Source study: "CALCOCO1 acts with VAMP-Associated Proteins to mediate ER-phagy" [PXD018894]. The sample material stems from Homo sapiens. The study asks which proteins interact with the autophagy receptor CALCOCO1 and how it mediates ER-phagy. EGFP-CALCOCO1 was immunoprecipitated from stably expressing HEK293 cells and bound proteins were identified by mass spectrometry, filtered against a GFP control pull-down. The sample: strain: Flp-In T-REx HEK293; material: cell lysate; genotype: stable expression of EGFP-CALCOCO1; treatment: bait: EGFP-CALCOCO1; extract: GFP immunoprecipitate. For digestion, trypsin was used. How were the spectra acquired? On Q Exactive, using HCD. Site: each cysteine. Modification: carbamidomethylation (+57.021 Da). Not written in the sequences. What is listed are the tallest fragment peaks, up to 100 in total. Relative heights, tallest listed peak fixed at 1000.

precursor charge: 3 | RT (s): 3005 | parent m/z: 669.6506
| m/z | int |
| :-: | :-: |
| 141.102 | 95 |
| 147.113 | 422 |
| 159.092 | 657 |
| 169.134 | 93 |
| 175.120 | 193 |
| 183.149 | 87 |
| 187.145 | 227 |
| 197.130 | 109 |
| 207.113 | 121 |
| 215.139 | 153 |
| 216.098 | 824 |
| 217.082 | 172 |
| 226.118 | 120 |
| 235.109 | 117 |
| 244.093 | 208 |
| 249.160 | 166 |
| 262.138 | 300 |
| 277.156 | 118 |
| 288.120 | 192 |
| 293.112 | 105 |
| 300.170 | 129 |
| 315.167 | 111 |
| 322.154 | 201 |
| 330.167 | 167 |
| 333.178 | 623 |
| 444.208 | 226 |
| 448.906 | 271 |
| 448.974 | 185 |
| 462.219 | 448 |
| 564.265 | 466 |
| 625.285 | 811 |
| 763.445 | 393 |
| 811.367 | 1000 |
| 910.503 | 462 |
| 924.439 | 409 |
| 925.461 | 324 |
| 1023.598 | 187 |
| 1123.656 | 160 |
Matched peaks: y1+ at 147.113 | y2+ at 262.138 | y3+ at 333.178 | y4+ at 462.219 | y5+ at 625.285 | y6+ at 811.367 | y7+ at 924.439 | b2+ at 215.139 | b3+ at 330.167 | b5+ at 564.265 | y3-H2O+ at 315.167 | y4-H2O+ at 444.208 | b2-H2O+ at 197.130 | a2+ at 187.145 | internal AY-CO at 207.113 | internal DQ-CO at 216.098 | internal TD at 217.082 | internal AY at 235.109 | internal DQ at 244.093 | internal YL-CO at 249.160 | internal YL at 277.156 | internal TDA at 288.120 | internal YE at 293.112 | internal LW at 300.170 | W immonium at 159.092
Suggested sequence: ITDAYLDQYLWYEADK, probability 99%
Mods: none
Theoretical neutral mass: 2005.9309 Da
Cleavages seen: 10 of 15
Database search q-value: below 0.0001
From protein: Pre-mRNA-processing-splicing factor 8 (PRPF8, Q6P2Q9)
Residues: 917-932
Species: Homo sapiens
Order taken from the database: I1-T2, A4-Y5, L6-Y9